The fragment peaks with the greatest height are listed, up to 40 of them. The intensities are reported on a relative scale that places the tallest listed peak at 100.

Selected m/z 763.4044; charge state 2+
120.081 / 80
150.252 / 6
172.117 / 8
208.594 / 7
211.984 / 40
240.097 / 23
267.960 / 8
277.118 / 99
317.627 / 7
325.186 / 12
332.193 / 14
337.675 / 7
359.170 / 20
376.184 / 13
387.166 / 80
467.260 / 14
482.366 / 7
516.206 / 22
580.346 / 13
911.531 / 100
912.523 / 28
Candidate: [-17.0265]-QQFEVPVQAAIGQK
Confidence in the match: probable, 90%
Close rivals: none
Modified residues: cyclisation to pyroglutamate on the N-terminus
Chemical formula: C69H108N18O21
Calculated monoisotopic mass: 1524.7936 Da
Precursor mass error: +0.4 ppm
Matched intensity: 81%
Bonds covered: 5 of 13
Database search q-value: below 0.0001
Species: Bacillus subtilis
Measured neutral mass: 1524.794 Da
Stretches of unproven order: Q1-Q2, P6-I11, G12-K14
Peak assignments:
- imm F, 120.081
- b2, 240.097
- int FE, 277.118
- int PVQ, 325.186
- y3, 332.193
- a3, 359.170
- int FEV, 376.184
- b3, 387.166
- int PVQAA, 467.260
- b4, 516.206
- int PVQAAI, 580.346
- y9, 911.531

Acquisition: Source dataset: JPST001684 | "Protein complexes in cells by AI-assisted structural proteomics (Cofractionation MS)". The origin of the sample is Bacillus subtilis subsp. subtilis str. 168. Proteolytic enzyme: trypsin. Measured on Q Exactive.